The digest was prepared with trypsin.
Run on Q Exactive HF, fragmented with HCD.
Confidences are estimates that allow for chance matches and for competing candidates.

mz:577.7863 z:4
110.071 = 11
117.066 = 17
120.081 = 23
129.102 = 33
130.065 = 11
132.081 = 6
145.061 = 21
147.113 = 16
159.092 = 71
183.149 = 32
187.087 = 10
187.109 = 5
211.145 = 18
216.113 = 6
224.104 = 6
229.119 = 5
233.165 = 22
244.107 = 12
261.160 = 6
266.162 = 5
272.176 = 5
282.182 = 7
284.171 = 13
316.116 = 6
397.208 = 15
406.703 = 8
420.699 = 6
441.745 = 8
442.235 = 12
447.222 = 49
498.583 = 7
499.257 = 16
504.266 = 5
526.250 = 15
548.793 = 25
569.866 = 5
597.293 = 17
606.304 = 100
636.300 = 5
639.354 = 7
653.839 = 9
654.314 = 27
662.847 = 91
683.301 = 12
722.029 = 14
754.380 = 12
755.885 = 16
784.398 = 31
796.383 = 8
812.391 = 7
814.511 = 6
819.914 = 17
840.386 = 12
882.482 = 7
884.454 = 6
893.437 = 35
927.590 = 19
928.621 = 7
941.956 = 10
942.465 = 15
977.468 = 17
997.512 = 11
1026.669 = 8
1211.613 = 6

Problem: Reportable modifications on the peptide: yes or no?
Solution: No, none to report.

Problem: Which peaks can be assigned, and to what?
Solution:
- y(1), 147.113
- y(2), 284.171
- y(5), 639.354
- y(6), 754.380
- y(7), 882.482
- y(7)²⁺, 441.745
- y(8), 997.512
- y(8)²⁺, 499.257
- y(9)²⁺, 548.793
- y(10), 1211.613
- y(10)²⁺, 606.304
- y(11)²⁺, 662.847
- y(11)³⁺, 442.235
- y(12)²⁺, 755.885
- y(12)³⁺, 504.266
- y(13)²⁺, 784.398
- y(14)²⁺, 819.914
- y(16)²⁺, 941.956
- y(17)²⁺, 977.468
- y(19)³⁺, 722.029
- b(2), 145.061
- y(1)-H2O, 129.102
- y(2)-H2O, 266.162
- y(10)-H2O²⁺, 597.293
- y(11)-H2O²⁺, 653.839
- b(3)-H2O, 224.104
- a(2), 117.066
- internal PL-CO, 183.149
- internal PL, 211.145
- internal GW-CO, 216.113
- internal LD, 229.119
- internal GW, 244.107
- internal PLA, 282.182
- internal ADE, 316.116
- internal PLAD, 397.208
- internal PLADE, 526.250
- immonium H, 110.071
- immonium W, 159.092
- y(16)²⁺+i, 942.465

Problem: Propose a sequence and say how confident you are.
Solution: GSPLADEAGWLDVDKDNLQHK
P(correct): 99%

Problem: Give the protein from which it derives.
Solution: Sulfide:quinone oxidoreductase, mitochondrial (F2P81_006870, A0A6A4TFL4), residues 216 to 236 (not unique: other genes encoding it, 2).